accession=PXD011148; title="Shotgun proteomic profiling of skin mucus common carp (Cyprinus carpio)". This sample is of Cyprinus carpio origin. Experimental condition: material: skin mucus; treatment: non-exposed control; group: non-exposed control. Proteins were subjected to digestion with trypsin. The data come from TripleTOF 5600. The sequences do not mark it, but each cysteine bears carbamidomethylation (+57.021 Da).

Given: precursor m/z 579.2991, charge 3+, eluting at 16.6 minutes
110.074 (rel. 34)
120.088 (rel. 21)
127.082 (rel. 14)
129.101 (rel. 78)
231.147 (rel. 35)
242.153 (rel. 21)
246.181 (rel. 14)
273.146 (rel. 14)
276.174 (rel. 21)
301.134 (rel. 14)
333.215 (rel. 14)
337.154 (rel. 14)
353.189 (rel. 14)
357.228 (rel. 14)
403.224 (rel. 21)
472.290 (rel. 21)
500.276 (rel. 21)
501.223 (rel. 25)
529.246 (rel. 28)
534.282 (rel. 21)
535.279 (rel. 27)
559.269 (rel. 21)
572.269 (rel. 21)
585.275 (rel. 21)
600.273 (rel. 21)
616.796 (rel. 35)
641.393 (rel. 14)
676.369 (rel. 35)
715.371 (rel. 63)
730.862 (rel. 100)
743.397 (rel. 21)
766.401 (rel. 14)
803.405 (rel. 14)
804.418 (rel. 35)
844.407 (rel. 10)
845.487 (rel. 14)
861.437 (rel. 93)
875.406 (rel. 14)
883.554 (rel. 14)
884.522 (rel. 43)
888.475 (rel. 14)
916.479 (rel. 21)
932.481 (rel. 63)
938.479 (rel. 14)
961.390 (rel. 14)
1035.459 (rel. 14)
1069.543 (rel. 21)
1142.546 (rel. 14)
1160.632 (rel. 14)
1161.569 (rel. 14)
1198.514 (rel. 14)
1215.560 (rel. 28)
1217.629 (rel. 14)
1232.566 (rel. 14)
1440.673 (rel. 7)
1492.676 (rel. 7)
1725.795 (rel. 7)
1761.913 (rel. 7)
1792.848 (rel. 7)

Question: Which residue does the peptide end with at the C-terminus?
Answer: Lysine, K.

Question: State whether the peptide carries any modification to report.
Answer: No, none.

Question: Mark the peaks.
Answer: 246.181 y2, 333.215 y3, 676.369 y6, 861.437 y9, 1069.543 y11, 535.279 y11^2, 616.796 y12^2, 730.862 y14^2, 276.174 b2, 804.418 b6, 932.481 b8, 1161.569 b11, 129.101 y1-H2O, 844.407 y9-NH3, 1215.560 y12-NH3, 357.228 b3-H2O, 529.246 internal VEYH

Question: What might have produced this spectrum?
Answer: FKVEYHAGGATQNSVK
Probability correct: 0.99